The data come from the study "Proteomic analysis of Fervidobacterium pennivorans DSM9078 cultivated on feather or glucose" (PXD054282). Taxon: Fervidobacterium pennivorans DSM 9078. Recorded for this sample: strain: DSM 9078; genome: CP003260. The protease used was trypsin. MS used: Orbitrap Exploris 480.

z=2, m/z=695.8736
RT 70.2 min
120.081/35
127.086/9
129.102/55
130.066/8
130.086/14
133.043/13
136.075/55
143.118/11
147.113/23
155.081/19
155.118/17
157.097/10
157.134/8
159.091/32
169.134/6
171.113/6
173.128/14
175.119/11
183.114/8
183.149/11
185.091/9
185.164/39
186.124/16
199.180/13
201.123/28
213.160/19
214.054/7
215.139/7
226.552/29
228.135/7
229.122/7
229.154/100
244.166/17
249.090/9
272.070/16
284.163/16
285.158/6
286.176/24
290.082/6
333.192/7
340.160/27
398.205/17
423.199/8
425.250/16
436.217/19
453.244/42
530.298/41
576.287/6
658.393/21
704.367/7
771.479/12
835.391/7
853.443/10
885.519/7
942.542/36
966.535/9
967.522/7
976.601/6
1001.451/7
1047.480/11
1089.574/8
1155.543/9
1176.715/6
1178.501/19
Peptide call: LSTM[Oxidation]GNLKPFGPL
Confidence: 99%
Formula: C63H103N15O18S
Calculated monoisotopic mass: 1389.7326 Da
Intensity explained: 32%
Bond coverage: 9 of 12
Source protein: Glutamate dehydrogenase (Ferpe_1357, H9UD41)
Location: 3-15
Taxon: Fervidobacterium pennivorans
Precursor neutral mass: 1389.733 Da
Labelled peaks: y2 at 229.154; y3 at 286.176; y5 at 530.298; y6 at 658.393; y7 at 771.479; y8 at 885.519; y9 at 942.542; y10 at 1089.574; b2 at 201.123; b2-H2O at 183.114; b3-H2O at 284.163; a2 at 173.128; internal-GNL at 285.158; F immonium at 120.081